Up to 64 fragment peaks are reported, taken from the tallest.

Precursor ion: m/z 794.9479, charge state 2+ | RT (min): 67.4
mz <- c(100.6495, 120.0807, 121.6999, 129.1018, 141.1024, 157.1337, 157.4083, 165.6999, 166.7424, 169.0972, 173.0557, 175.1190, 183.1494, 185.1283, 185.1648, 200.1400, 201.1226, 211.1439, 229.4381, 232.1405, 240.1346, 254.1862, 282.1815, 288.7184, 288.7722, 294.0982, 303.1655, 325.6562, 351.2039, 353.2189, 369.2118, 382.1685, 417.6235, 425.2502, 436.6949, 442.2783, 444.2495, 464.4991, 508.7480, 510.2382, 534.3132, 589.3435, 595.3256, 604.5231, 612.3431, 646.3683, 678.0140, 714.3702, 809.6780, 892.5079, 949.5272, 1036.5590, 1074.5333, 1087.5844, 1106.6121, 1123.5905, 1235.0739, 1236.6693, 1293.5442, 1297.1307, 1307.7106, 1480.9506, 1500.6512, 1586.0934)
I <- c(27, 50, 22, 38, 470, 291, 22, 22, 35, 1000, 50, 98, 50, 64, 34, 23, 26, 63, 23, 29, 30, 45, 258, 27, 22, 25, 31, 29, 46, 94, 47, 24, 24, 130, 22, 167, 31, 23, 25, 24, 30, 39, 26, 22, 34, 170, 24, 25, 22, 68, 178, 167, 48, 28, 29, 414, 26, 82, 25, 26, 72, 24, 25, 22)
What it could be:
1. AIPAISSGVFGFPLGR (0.99)
Modifications: none; Elemental formula: C75H117N19O19; Calculated mass: 1587.8773 Da; Intensity explained: 79%; Cleavages seen: 12 of 15; Protein's organism: Homo sapiens; Observed mass: 1587.881 Da
What each peak is: y1 175.1190, y2 232.1405, y4 442.2783, y5 589.3435, y6 646.3683, y8 892.5079, y9 949.5272, y10 1036.5590, y11 1123.5905, y12 1236.6693, y13 1307.7106, b2 185.1283, b3 282.1815, b4 353.2189, y4-NH3 425.2502, a2 157.1337, a3 254.1862, internal PA-CO 141.1024, internal PA 169.0972, internal IP-CO 183.1494, internal IS 201.1226, internal IP 211.1439, internal PAIS 369.2118, imm F 120.0807

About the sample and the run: The sample was taken from Homo sapiens. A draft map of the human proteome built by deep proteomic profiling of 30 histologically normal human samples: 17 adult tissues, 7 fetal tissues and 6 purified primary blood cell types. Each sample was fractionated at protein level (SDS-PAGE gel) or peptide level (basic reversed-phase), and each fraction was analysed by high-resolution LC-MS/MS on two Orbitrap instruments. Experimental condition: clinical group: histologically normal; time: adult; material: monocytes; extract: basic reversed-phase peptide fractionation; method: basic reversed-phase fractionation, LTQ Orbitrap Velos; fraction: 04. Fragmentation technique: HCD.